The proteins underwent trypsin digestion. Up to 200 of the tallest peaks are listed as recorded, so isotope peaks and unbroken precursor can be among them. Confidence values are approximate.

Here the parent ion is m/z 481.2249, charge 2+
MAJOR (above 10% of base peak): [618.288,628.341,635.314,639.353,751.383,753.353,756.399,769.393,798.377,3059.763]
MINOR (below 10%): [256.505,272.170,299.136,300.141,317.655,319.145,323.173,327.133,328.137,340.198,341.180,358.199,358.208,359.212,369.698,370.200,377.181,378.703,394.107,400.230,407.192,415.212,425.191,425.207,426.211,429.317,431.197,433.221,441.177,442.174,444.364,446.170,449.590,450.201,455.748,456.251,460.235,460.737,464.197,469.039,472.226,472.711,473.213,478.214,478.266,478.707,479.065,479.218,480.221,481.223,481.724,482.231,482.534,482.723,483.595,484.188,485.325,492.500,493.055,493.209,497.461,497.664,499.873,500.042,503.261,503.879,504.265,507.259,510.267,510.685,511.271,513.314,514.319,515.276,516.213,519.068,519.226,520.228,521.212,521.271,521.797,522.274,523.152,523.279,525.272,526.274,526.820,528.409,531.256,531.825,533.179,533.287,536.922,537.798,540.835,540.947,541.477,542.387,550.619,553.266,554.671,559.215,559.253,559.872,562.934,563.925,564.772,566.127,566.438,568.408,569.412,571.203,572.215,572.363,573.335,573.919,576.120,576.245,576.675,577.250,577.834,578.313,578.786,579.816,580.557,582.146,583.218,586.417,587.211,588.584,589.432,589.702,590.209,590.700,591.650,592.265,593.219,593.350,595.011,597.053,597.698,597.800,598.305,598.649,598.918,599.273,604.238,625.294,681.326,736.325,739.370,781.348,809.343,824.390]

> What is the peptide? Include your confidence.
1. YYNYPNK [0.99]

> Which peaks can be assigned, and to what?
y5 = 635.314; y6 = 798.377; y5-NH3 = 618.288; y4 = 521.271; a2 = 299.136; y6-NH3 = 781.348; y3 = 358.208; prec^2+ = 481.223; b4 = 604.238; prec^2+ 13C = 481.724; b2 = 327.133; a4 = 576.245; b3 = 441.177; y4 13C = 522.274; y4-H2O = 503.261; y3 13C = 359.212; a2 13C = 300.141; y3-H2O = 340.198; prec^2+ 13C2 = 482.231; prec-NH3^2+ = 472.711; a4 13C = 577.250; y3-NH3 = 341.180; y4 13C2 = 523.279; prec-NH3^2+ 13C = 473.213; b2 13C = 328.137; y4-H2O 13C = 504.265; b4-NH3 = 587.211

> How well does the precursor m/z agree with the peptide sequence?
Error +1.2 ppm vs. calculated m/z 481.2243.

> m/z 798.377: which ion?
m/z 798.377 is due to y6, that is, the last 6 residues (YNYPNK), charge 1+.

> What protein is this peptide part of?
Spore coat protein CotA (cotA, Q186G8), residues 37 to 43.